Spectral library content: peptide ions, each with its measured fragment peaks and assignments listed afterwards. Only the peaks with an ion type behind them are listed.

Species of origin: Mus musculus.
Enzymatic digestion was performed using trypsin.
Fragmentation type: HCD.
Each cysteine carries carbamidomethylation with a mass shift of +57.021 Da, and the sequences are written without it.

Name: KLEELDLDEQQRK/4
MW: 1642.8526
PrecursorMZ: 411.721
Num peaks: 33
101.071 7 Q immonium
101.108 6 a1
102.055 19 E immonium
129.102 100 y1-H2O
130.086 20 y1-NH3
147.113 22 y1
224.176 6 b2-H2O
225.160 2 b2-NH3
242.186 14 b2
303.213 11 y2
335.685 15 y5-H2O²⁺
344.144 3 internal DLD
344.691 12 y5²⁺
353.218 15 b3-H2O
371.228 11 b3
372.177 2 internal LEE
402.204 37 y6²⁺
414.246 5 y3-NH3
431.273 12 y3
458.746 17 y7²⁺
472.278 2 a4
482.261 11 b4-H2O
500.271 19 b4
507.255 2 y8-H2O²⁺
507.751 5 y8-NH3²⁺
516.259 17 y8²⁺
542.267 2 internal EQQR
542.306 6 y4-NH3
559.331 16 y4
670.363 5 y5-H2O
688.371 15 y5
786.378 6 y6-NH3
803.400 26 y6
Match probability: 0.99